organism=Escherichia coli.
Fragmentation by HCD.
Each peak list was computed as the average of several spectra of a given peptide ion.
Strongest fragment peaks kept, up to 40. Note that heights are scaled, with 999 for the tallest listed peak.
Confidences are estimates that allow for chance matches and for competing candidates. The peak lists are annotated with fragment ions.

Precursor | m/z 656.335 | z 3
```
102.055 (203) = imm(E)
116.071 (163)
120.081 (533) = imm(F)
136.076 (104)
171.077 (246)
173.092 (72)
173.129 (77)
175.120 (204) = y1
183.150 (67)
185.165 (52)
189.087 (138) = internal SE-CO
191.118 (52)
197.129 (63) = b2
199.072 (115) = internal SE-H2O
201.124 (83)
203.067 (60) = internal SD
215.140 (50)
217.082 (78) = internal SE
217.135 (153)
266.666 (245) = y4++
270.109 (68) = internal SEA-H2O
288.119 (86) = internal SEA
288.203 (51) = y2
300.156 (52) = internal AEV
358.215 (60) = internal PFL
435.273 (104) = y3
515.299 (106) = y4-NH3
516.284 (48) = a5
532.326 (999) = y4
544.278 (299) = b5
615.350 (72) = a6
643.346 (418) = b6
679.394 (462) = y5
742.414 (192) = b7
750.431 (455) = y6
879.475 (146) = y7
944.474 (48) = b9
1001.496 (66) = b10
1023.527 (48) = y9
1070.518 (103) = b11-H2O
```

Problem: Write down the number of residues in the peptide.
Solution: Residue count: 18.

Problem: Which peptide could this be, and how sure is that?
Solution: {"VPFAEVVSDGSEAFPFLR": "very strong"}

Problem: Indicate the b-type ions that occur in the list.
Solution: b2, b5, b6, b7, b9 and b10.

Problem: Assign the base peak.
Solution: The ion observed at m/z 532.326 is y4. It represents the last 4 residues (PFLR), charge 1+.